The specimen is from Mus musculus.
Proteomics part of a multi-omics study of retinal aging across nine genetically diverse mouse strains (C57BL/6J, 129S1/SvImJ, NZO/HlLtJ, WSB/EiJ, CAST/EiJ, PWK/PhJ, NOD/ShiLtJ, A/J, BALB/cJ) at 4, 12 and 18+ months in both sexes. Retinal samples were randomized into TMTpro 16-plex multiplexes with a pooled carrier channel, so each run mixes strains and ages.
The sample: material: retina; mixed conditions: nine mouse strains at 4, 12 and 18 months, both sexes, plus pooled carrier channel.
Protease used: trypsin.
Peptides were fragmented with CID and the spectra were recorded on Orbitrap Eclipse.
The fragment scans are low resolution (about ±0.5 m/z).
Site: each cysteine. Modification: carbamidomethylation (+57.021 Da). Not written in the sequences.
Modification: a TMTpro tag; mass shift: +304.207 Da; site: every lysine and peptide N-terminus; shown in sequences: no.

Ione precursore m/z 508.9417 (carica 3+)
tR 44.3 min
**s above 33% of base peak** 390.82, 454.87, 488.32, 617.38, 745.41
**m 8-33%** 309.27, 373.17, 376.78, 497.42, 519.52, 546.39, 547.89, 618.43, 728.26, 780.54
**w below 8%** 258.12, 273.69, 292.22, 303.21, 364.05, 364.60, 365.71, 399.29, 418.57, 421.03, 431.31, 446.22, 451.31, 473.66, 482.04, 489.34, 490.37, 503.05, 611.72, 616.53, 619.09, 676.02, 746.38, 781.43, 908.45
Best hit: LQAYQEGQQR
Estimated confidence: 99%
PTMs: only the fixed ones
Molecular formula: C59[13C]7H106N18[15N]2O21
Theoretical neutral mass: 1523.8017 Da
Error: +1.0 ppm
Explained intensity: 79%
Species: Mus musculus
Order taken from the database: L1-Q2
Interpreted peaks:
| m/z | ion |
|---|---|
| 303.21 | y2 |
| 431.31 | y3 |
| 488.32 | y4 |
| 617.38 | y5 |
| 309.27 | y5++ |
| 745.41 | y6 |
| 373.17 | y6++ |
| 908.45 | y7 |
| 490.37 | y8++ |
| 546.39 | b2 |
| 780.54 | b4 |
| 390.82 | b4++ |
| 519.52 | b6++ |
| 547.89 | b7++ |
| 676.02 | b9++ |
| 454.87 | y7++ or b5++ |
| 489.34 | y4 isotope |
| 618.43 | y5 isotope |
| 746.38 | y6 isotope |
| 781.43 | b4 isotope |